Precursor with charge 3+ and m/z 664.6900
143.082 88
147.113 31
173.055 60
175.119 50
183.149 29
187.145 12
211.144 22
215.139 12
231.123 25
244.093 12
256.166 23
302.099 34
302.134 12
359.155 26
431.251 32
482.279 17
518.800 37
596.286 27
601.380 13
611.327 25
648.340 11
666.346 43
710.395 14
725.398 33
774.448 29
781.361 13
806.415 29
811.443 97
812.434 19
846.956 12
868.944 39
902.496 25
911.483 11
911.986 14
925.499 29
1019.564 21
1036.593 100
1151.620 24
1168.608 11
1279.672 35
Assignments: 175.119 is y1+ +R, 482.279 is y4+ +AHV, 611.327 is y5+ +E, 710.395 is y6+ +V, 1036.593 is y9+ +PTK, 518.800 is y9++, 1151.620 is y10+ +D, 1279.672 is y11+ +Q, 725.398 is y13++ +AV, 868.944 is y16++ +GTE, 925.499 is y17++ +L, 143.082 is b1+ +[Carbamyl]-V, 256.166 is b2+ +L, 1019.564 is y9-NH3+, 244.093 is internal QD, 302.134 is internal TEA, 359.155 is internal GTEA
Rank 1: [Carbamyl]-VLGTEAVQDPTKVEAHVR
ID confidence: secure
Runners-up: nothing close
Mods: carbamylation on the N-terminus; Molecular formula: C85H142N26O29; Backbone bonds with an ion: 10 of 17; Source protein: U4/U6 small nuclear ribonucleoprotein Prp3 (PRPF3, O43395); Organism: Homo sapiens

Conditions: The biological material was derived from Homo sapiens. Experimental condition: material: lung tissue; clinical group: lung squamous cell carcinoma tumor; method: label-free LC-MS/MS, Q Exactive, basic reversed-phase fractionation; fraction: bRPLC fraction 01. For digestion, trypsin was used. The peptide ions were fragmented by HCD.